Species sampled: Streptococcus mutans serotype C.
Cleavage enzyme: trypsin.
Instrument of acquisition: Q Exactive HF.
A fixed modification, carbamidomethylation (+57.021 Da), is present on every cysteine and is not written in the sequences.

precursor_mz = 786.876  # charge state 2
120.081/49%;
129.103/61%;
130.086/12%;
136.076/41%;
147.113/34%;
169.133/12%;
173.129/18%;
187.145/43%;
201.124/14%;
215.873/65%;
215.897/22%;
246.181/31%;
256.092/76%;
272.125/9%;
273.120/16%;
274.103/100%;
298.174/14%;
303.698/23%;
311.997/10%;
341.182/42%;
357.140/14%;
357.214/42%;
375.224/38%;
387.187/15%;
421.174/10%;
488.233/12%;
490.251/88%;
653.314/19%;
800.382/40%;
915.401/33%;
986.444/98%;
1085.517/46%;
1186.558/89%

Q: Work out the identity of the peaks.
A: 147.113 [y1 +K], 246.181 [y2 +V], 375.224 [y3 +E], 490.251 [y4 +N[+0.9840]], 653.314 [y5 +Y], 800.382 [y6 +F], 915.401 [y7 +D], 986.444 [y8 +A], 1085.517 [y9 +V], 1186.558 [y10 +T], 274.103 [b3 +GDT], 387.187 [b4 +I], 488.233 [b5 +T], 129.103 [y1-H2O], 130.086 [y1-NH3], 357.214 [y3-H2O], 256.092 [b3-H2O], 173.129 [int. TV-CO], 201.124 [int. TV], 120.081 [imm. F], 136.076 [imm. Y]

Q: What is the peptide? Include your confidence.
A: GDTITVADFYN[+0.9840]EVK, 0.99

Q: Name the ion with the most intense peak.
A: Peak m/z 274.103 -> b3: the first 3 residues (GDT), charge 1+.

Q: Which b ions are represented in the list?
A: b3, b4 and b5.

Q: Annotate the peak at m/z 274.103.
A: The ion observed at m/z 274.103 is b3. It represents the first 3 residues (GDT), charge 1+.

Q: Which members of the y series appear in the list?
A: y1, y2, y3, y4, y5, y6, y7, y8, y9 and y10.